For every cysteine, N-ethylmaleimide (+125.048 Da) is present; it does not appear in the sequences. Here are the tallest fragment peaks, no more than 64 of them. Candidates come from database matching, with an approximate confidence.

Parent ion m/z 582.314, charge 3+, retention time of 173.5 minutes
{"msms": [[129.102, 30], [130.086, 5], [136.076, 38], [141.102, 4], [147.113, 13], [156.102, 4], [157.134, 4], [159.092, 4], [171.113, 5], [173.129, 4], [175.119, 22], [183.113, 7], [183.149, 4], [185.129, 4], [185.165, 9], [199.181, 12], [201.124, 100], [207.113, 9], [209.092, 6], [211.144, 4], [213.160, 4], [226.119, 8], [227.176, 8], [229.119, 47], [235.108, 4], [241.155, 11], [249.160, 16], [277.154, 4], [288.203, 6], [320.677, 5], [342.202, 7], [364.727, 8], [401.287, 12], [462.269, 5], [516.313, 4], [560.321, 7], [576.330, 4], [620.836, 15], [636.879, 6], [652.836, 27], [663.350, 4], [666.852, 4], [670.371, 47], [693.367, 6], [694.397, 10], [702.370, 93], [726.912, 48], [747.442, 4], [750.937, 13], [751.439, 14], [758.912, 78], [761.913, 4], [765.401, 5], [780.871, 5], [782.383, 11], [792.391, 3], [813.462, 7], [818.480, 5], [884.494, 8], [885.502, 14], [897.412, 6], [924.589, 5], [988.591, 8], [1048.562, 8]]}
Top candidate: DLIVNRLEEM(+15.99)DLLR (99%)
Modifications: oxidation on M10
Molecular formula: C74H129N21O25S
Theoretical neutral mass: 1743.9189 Da
Share of listed intensity explained: 61%
Bond coverage: 9 of 13
From protein: valine--tRNA ligase (ValRS-m, Q9VSR7)
Location: 384-397
Protein's organism: Drosophila melanogaster
Stretches of unproven order: D1-L2, N5-E8
Interpreted peaks:
ion	m/z
y1	175.119
int IV-CO	185.165
int LI-CO	199.181
a2	201.124
int IV	213.160
int LI	227.176
b2	229.119
y2	288.203
b3	342.202
y3	401.287
y4	516.313
y10-CH4SO 2+	620.836
y10 2+	652.836
y5	663.350
y11-CH4SO 2+	670.371
y11-H2O 2+	693.367
y11 2+	702.370
y12-CH4SO 2+	726.912
y12 2+	758.912
y6	792.391

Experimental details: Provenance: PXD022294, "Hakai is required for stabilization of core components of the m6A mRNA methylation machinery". Source species: Drosophila melanogaster. Recorded for this sample: strain: S2R+; material: cells; genotype: control knockdown (lacZ dsRNA). Digested with trypsin. Mass spectrometer Q Exactive Plus, fragmentation HCD.